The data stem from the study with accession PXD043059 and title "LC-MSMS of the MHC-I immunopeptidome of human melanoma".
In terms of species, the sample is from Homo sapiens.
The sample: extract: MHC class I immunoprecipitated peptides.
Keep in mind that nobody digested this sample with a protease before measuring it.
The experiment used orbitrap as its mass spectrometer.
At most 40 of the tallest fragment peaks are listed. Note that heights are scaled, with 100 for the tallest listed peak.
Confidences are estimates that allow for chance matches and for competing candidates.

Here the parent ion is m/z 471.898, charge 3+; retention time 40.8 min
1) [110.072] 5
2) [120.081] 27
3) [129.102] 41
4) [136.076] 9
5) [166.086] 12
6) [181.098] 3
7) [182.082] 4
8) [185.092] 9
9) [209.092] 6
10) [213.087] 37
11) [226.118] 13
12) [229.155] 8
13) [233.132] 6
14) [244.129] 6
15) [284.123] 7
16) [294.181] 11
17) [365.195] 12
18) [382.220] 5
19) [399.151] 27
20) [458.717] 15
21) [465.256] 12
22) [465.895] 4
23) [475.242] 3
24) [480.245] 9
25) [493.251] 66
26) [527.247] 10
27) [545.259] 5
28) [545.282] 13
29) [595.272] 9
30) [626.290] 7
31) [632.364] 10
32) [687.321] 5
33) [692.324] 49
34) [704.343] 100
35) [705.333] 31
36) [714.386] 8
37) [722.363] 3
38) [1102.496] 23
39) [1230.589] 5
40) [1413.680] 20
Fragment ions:
- 120.081: F immonium
- 166.086: y1
- 185.092: int PD-CO
- 209.092: b2-NH3
- 213.087: int PD
- 226.118: b2
- 244.129: int DK
- 284.123: int PDA
- 294.181: y2
- 365.195: b3-NH3
- 382.220: b3
- 399.151: int DPDA
- 458.717: b8-H2O 2+
- 465.895: prec-H2O 3+
- 480.245: y4
- 493.251: b4-NH3
- 527.247: int PDADK
- 595.272: y5
- 692.324: y6
- 704.343: b6-H2O
- 705.333: b6-NH3
- 722.363: b6
- 1102.496: b10-H2O
- 1230.589: b11-H2O
- 1413.680: prec
Sequence: QPRQPDPDADKF
Probability: 0.99
Next best: -
Mods: none
Formula: C61H92N18O21
Theoretical neutral mass: 1412.6684 Da
Matched intensity: 79%
Bond coverage: 7 of 11
Source protein: Protein prune homolog 2 (PRUNE2, Q8WUY3)
Taxon: Homo sapiens
Measured neutral mass: 1412.672 Da
Order not fixed by the main ion series: Q1-P2, Q4-D6, A9-D10